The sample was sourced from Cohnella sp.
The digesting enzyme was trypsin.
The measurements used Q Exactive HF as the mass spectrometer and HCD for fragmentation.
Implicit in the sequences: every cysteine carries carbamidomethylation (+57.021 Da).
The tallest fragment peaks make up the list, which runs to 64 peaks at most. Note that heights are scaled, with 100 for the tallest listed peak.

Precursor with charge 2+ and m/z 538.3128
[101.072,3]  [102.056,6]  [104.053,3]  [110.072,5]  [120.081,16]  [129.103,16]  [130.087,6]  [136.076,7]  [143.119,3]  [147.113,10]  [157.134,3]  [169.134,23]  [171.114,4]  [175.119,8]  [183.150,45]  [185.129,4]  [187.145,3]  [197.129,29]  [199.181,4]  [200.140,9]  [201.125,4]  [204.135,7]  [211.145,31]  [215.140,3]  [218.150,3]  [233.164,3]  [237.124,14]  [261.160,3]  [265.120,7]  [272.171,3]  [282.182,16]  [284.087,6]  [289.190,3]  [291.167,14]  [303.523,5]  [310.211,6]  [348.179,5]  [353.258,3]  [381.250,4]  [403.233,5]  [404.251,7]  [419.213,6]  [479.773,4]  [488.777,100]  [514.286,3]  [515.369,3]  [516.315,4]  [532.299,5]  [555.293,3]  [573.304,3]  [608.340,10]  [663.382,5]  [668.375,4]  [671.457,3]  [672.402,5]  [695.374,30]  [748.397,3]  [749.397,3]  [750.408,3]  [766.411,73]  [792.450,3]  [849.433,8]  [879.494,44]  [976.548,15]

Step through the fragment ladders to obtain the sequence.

The precursor's neutral mass is 1074.611 Da, given m/z 538.3128 and charge 2+.

Beginning at water plus a proton (19.018), read the y ions from the C-terminus:
y1 147.113: +128.095 = K
y2 204.135: +57.022 = G
y3 291.167: +87.032 = S
y4 404.251: +113.084 = L/I
y6 608.340: +204.089 = a gap that may be F + G (this step gives no order)
y7 695.374: +87.034 = S
y8 766.411: +71.037 = A
y9 879.494: +113.083 = L/I
y10 976.548: +97.054 = P
Delta mass, final y ion to intact peptide (MH+): 99.07 = V

Reading the b ions from the N-terminus, with a proton (1.007) as the start:
b2 197.129: +196.122 = a gap that may be P + V (this step gives no order)
b3 310.211: +113.082 = L/I
b4 381.250: +71.039 = A

Partial sequence: VPLAS[gap 204.089]LSGK. L = Leu or Ile.

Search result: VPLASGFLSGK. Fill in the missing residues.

204.089 = GF (calculated 204.090)
Its calculated mass is 1074.607 Da, and the precursor gives 1074.611.

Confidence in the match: near certain, 99%
Peak assignments: {"147.11": "y1", "204.14": "y2", "291.17": "y3", "404.25": "y4", "608.34": "y6", "695.37": "y7", "766.41": "y8", "879.49": "y9", "976.55": "y10", "488.78": "y10++", "197.13": "b2", "310.21": "b3", "381.25": "b4", "129.10": "y1-H2O", "130.09": "y1-NH3", "748.40": "y8-H2O", "479.77": "y10-H2O++", "169.13": "a2", "353.26": "a4", "157.13": "LA-CO internal", "183.15": "PL-CO internal", "185.13": "LA internal", "201.13": "LS internal", "211.15": "PL internal", "233.16": "FL-CO internal", "261.16": "FL internal", "282.18": "PLA internal", "573.30": "PLASGF internal", "120.08": "F immonium"}